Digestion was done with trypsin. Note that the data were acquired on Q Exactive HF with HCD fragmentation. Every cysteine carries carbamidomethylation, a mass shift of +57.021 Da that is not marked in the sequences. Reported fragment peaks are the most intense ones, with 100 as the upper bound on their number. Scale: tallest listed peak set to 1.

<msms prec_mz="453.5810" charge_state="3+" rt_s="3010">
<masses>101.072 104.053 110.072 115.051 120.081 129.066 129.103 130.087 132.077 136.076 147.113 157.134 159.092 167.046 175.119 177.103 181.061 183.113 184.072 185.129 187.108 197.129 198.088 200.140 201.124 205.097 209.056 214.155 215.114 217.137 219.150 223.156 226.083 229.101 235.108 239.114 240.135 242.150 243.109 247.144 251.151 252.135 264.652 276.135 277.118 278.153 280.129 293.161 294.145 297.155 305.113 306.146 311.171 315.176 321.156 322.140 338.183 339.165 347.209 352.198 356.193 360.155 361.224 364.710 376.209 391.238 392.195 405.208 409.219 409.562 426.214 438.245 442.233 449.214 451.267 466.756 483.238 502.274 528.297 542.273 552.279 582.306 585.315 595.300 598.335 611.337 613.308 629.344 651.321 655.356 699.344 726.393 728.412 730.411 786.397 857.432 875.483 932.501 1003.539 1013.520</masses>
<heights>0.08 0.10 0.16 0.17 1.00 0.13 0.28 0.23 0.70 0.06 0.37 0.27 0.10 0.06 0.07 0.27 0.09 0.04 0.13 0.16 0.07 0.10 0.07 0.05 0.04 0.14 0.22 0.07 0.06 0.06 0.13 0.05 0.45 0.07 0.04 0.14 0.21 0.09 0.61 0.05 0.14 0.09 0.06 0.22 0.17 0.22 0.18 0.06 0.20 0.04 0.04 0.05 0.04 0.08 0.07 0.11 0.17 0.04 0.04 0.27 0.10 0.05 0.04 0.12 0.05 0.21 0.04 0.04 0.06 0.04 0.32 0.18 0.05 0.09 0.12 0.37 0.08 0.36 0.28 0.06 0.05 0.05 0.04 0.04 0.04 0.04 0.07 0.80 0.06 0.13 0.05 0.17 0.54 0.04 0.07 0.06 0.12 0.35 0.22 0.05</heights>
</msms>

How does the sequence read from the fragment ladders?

The precursor's neutral mass is 1357.721 Da, given m/z 453.5810 and charge 3+.

Start at 19.018 (water plus a proton) and follow the y series from the C-terminus:
y1 147.113: +128.095 = K
y2 278.153: +131.040 = M
y3 391.238: +113.085 = L/I
y4 528.297: +137.059 = H
y5 629.344: +101.047 = T
y6 728.412: +99.068 = V
y7 875.483: +147.071 = F
y8 932.501: +57.018 = G
y9 1003.539: +71.038 = A
Going from the last y ion to the whole peptide (MH+): 355.19 = a gap of unknown composition

Start at 1.007 (a proton) and follow the b series from the N-terminus:
b2 243.109: +242.102 = a gap, perhaps N + Q
b3 356.193: +113.084 = L/I

Result: [242.102]LAGFVTHLMK, incomplete where a mass is shown. L stands for leucine or isoleucine, which have the same mass.

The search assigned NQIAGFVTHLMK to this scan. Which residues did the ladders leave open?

- NQ: calculated 242.102, observed 242.102
Peptide mass: 1357.718 Da (calculated).

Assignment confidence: near certain
Peak labels:
Imm-Q: 101.072
Imm-M: 104.053
Imm-H: 110.072
Imm-F: 120.081
internal AG: 129.066
y1-H2O: 129.103
y1-NH3: 130.087
y1: 147.113
internal IA-CO: 157.134
internal GF-CO: 177.103
internal VT-H2O: 183.113
internal IA: 185.129
internal VT: 201.124
internal GF: 205.097
internal QI-CO: 214.155
a2: 215.114
internal FV-CO: 219.150
internal HL-CO: 223.156
b2-NH3: 226.083
internal TH: 239.114
internal QI: 242.150
b2: 243.109
internal FV: 247.144
internal HL: 251.151
y4 2+: 264.652
internal AGF: 276.135
y2: 278.153
y5 2+: 315.176
b3-H2O: 338.183
b3-NH3: 339.165
internal THL: 352.198
b3: 356.193
y6 2+: 364.710
y3: 391.238
b4-H2O: 409.219
y7 2+: 438.245
internal VTHL: 451.267
y8 2+: 466.756
internal THLM: 483.238
y9 2+: 502.274
y4: 528.297
y5-H2O: 611.337
b6-H2O: 613.308
y5: 629.344
y6: 728.412
y7: 875.483
y8: 932.501
y9: 1003.539